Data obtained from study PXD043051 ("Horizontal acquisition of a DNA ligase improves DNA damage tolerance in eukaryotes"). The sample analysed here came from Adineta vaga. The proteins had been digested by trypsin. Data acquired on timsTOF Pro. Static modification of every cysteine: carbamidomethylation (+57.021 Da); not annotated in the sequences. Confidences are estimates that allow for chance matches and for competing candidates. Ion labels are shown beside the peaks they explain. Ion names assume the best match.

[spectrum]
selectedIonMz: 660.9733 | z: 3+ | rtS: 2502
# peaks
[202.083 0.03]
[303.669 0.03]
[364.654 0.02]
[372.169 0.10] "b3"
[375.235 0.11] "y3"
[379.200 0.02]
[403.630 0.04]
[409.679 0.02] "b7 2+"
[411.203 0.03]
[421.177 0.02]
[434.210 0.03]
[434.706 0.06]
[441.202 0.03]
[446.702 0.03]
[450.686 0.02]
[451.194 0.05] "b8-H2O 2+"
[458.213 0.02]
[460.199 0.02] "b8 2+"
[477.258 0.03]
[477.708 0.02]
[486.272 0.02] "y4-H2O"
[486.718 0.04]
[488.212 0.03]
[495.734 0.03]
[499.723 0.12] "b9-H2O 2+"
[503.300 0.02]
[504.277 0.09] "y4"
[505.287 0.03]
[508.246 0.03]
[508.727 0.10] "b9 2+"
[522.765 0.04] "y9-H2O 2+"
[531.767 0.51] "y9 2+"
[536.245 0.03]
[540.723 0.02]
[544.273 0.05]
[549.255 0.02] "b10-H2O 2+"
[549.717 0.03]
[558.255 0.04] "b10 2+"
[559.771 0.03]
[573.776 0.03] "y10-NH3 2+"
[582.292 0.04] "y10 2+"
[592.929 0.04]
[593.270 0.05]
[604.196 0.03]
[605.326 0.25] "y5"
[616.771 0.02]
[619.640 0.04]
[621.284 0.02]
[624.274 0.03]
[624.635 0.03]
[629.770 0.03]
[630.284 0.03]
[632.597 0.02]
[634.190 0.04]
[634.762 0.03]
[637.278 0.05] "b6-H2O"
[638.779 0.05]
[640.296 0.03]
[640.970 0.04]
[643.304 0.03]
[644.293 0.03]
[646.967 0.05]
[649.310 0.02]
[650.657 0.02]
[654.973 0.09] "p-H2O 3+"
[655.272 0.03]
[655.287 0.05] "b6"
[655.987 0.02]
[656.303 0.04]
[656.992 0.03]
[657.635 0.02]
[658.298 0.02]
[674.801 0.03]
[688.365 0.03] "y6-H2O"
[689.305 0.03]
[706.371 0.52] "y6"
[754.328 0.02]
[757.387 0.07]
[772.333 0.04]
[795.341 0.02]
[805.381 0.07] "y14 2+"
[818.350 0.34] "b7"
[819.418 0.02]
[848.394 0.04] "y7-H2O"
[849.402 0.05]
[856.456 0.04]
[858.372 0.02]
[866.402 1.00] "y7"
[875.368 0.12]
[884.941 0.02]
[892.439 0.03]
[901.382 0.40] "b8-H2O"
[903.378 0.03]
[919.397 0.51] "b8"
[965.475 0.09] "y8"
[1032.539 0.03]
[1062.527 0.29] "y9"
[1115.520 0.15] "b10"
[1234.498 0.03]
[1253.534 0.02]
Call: FSHPADYTPVCTTELSR
How sure: 99%
Modified residues: only the fixed ones
Calculated monoisotopic mass: 1979.9047 Da
Mass error: -3.4 ppm
Matched intensity: 70%
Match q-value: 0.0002
Precursor neutral mass: 1979.898 Da
Cleavage: one end was not made by the enzyme